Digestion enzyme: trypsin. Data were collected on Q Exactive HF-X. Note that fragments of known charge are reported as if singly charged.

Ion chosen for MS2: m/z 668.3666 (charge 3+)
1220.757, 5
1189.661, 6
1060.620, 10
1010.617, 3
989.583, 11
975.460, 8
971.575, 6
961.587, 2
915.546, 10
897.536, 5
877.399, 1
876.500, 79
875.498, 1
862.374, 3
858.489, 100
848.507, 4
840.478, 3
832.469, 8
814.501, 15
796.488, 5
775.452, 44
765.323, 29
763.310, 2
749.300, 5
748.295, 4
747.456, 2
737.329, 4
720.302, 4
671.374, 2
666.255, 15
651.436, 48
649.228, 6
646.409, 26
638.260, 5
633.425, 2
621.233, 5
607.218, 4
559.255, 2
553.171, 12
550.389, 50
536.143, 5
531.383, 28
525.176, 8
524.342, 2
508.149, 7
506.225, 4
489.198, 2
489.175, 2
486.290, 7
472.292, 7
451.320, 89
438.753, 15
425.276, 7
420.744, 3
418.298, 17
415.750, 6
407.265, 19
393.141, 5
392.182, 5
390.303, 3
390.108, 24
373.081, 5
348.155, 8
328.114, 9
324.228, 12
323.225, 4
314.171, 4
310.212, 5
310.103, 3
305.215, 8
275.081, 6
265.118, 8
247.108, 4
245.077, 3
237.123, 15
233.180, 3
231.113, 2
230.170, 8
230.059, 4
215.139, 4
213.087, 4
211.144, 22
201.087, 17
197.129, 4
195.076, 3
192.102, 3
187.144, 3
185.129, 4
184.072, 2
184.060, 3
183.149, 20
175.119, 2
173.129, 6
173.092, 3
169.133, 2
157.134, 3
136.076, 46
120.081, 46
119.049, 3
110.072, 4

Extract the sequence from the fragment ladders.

The neutral mass calculated from the precursor m/z 668.3666 and charge 3+ is 2002.078 Da.

In the y series, reading runs from the C-terminus and begins at water plus a proton (19.018):
y1 451.320: +432.302 = K(+304.21)
y2 550.389: +99.069 = V
y3 651.436: +101.047 = T
y4 814.501: +163.065 = Y
y5 915.546: +101.045 = T
From: last y ion; to: whole peptide (MH+); difference: 1087.54 = a gap, left open

The b series is read from the N-terminus and starts from a proton (1.007):
b2 275.081: +274.074 = a gap that could be C(+57.02) + N
b3 390.108: +115.027 = D
b4 553.171: +163.063 = Y
b5 666.255: +113.084 = L/I
b6 765.323: +99.068 = V
b7 862.374: +97.051 = P
b8 975.460: +113.086 = L/I

Across the two ladders, b 975.460 to the complement of y 915.546: 113.09 = L/I

From these steps alone: [gap 274.074]DYLVPLLTYTVK(tmtpro). Read L as L or I.

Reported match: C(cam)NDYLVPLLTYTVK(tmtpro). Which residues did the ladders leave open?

- C(cam)N: calculated 274.074, observed 274.074
The peptide's calculated mass is 2002.077 Da.

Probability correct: 0.99
Peak annotations: 451.320 (y1 +K(tmtpro)), 550.389 (y2 +V), 651.436 (y3 +T), 814.501 (y4 +Y), 915.546 (y5 +T), 275.081 (b2 +C(cam)N), 390.108 (b3 +D), 553.171 (b4 +Y), 666.255 (b5 +L), 765.323 (b6 +V), 862.374 (b7 +P), 975.460 (b8 +L), 633.425 (y3-H2O), 796.488 (y4-H2O), 897.536 (y5-H2O), 1010.617 (y6-H2O), 1220.757 (y8-H2O), 373.081 (b3-NH3), 536.143 (b4-NH3), 649.228 (b5-NH3), 748.295 (b6-NH3), 525.176 (a4), 638.260 (a5), 737.329 (a6), 310.212 (internal-LVP), 324.228 (internal-PLL), 392.182 (internal-DYL), 393.141 (internal-NDY), 425.276 (internal-PLLT), 506.225 (internal-NDYL), 136.076 (immonium Y), 305.215 (intact tag)